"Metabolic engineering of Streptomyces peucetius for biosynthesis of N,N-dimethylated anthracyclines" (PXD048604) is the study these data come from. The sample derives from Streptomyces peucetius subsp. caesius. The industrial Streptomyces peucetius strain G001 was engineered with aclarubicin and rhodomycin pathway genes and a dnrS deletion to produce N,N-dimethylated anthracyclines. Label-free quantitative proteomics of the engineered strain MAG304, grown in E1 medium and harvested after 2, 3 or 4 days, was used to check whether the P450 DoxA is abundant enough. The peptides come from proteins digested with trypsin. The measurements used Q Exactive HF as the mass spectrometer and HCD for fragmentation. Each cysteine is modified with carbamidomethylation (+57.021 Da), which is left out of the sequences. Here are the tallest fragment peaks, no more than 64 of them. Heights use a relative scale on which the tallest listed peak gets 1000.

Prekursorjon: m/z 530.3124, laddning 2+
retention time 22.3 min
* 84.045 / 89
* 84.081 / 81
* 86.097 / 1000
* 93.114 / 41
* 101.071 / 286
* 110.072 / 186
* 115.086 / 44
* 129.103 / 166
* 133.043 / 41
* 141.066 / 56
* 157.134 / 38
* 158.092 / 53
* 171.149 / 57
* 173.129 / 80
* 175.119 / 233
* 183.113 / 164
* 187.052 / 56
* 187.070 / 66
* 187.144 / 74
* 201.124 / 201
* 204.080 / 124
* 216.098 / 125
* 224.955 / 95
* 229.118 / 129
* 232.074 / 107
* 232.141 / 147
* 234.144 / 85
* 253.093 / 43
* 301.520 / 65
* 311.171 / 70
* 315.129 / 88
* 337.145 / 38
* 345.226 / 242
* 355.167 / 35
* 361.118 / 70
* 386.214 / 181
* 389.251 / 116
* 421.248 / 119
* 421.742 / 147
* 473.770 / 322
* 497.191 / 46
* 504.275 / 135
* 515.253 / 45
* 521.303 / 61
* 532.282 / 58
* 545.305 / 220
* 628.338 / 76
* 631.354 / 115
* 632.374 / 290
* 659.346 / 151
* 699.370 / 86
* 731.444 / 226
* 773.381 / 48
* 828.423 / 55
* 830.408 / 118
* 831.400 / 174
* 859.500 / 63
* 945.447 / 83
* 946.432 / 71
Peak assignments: 175.12 (y1), 389.25 (y3), 504.28 (y4), 632.37 (y5), 731.44 (y6), 859.50 (y7), 473.77 (y8++), 201.12 (b2), 158.09 (y1-NH3), 421.25 (y7-H2O++), 421.74 (y7-NH3++), 183.11 (b2-H2O), 311.17 (b3-H2O), 173.13 (a2), 521.30 (parent-H2O++), 216.10 (int(SQ)), 84.05 (Q-NH3 immonium), 84.08 (K-NH3 immonium), 86.10 (L/I immonium), 101.07 (Q immonium)
Suggested sequence: ISQVKDTLR
Estimated probability: 0.99
Modified residues: none
Elemental formula: C45H82N14O15
Calculated mass: 1058.6084 Da
Mass error: +1.7 ppm
Cleavages seen: 7 of 8
From protein: Imidazole glycerol phosphate synthase subunit HisF (hisF, A0ABY6I3N0)
Stretches of unproven order: T7-L8
Likely interfering peptide: LDGNNAELGR (2+, m/z 529.77): 229.12 (b2), 232.14 (y2), 345.23 (y3), 545.31 (y5), 659.35 (y6), 830.41 (y8)